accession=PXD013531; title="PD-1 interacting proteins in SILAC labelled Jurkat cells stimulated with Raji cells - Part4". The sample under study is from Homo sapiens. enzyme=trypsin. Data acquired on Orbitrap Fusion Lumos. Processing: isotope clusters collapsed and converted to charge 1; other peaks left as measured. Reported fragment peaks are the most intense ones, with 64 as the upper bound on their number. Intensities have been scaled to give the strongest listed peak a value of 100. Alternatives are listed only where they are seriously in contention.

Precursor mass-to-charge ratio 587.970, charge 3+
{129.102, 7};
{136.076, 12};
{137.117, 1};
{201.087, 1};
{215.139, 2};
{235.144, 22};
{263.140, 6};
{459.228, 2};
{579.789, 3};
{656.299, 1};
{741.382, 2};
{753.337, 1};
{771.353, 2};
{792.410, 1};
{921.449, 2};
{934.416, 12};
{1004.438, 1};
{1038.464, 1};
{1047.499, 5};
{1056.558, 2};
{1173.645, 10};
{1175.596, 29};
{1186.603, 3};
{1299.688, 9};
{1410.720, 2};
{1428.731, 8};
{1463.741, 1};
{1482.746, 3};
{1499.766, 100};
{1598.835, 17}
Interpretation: YVAEIEK(+8)EK(+8)EENEK(+8)
Confidence in the match: 0.99
Modified residues: a heavy SILAC label on K7, a heavy SILAC label on K9 and a heavy SILAC label on K14; Share of listed intensity explained: 71%; Bonds covered: 8 of 13; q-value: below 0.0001; Protein: Proteasome subunit alpha type-7 (PSMA7, O14818); Organism: Homo sapiens; Measured neutral mass: 1760.888 Da; Order not fixed by the main ion series: E6-K7, E10-K14
Fragment matches: 136.076 [imm(Y)] | 137.117 [y1-18] | 201.087 [internal AE] | 235.144 [a2] | 263.140 [b2] | 656.299 [y5] | 741.382 [y12-18^2] | 792.410 [y6] | 921.449 [y7] | 1186.603 [y9] | 1299.688 [y10] | 1410.720 [y11-18] | 1428.731 [y11] | 1482.746 [y12-17] | 1499.766 [y12] | 1598.835 [y13]